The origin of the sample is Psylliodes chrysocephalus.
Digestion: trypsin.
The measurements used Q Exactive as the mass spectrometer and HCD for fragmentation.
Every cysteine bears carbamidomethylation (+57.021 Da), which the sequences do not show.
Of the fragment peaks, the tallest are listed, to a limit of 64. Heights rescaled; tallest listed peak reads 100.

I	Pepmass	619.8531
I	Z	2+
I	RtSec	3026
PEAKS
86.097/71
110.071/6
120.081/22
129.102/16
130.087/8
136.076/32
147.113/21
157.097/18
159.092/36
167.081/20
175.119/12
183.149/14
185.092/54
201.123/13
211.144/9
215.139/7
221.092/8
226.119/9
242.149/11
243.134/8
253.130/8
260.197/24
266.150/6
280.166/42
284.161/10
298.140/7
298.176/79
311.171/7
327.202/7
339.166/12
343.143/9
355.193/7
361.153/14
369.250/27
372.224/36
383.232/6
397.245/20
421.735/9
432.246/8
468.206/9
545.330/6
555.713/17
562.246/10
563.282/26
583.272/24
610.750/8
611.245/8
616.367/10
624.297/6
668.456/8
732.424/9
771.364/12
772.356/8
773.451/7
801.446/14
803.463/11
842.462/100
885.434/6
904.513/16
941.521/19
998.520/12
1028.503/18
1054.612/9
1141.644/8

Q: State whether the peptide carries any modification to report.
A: No, nothing to report.

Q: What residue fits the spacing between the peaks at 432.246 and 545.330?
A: A difference of 113.084 is observed; it matches leucine or isoleucine (L/I), residue mass 113.084.

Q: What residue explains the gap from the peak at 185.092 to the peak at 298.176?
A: The spacing comes out at 113.084. That corresponds to leucine or isoleucine (L/I), residue mass 113.084.

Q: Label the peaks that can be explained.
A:
147.113,y(1) +K
260.197,y(2) +I
432.246,y(4) +GD
545.330,y(5) +L
616.367,y(6) +A
842.462,y(8) +PE
421.735,y(8)++
1054.612,y(10) +IV
1141.644,y(11) +S
185.092,b(2) +PS
298.176,b(3) +I
397.245,b(4) +V
129.102,y(1)-H2O
130.087,y(1)-NH3
167.081,b(2)-H2O
280.166,b(3)-H2O
157.097,a(2)
369.250,a(4)
201.123,int SI
242.149,int ALG
298.140,int PEA
583.272,int PEALGD
86.097,imm. L/I

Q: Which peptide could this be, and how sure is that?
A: PSIVPEALGDIK [99%]

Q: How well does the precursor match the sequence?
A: The m/z should be 619.8532 in theory, so the error is -0.1 ppm.